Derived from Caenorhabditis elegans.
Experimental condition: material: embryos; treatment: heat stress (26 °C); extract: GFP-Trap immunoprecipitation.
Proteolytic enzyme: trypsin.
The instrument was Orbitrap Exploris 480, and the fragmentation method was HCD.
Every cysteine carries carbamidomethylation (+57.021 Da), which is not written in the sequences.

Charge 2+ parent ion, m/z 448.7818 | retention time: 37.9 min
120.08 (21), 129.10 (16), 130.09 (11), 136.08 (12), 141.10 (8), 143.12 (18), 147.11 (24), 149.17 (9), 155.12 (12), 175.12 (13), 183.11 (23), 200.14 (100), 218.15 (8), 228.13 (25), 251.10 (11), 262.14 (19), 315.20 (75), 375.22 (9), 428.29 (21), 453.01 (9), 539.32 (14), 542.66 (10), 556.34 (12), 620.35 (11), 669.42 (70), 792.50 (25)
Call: NLLQLPAK
Confidence: 95%
Other contenders: NILQLPAK (5%)
Molecular formula: C41H73N11O11 | Share of listed intensity explained: 64% | Backbone bonds with an ion: 6 of 7 | Order not fixed by the main ion series: N1-L2
Explained peaks under the best match: 129.10 -> y1-18; 130.09 -> y1-17; 147.11 -> y1; 200.14 -> a2; 218.15 -> y2; 228.13 -> b2; 315.20 -> y3; 428.29 -> y4; 539.32 -> y5-17; 556.34 -> y5; 669.42 -> y6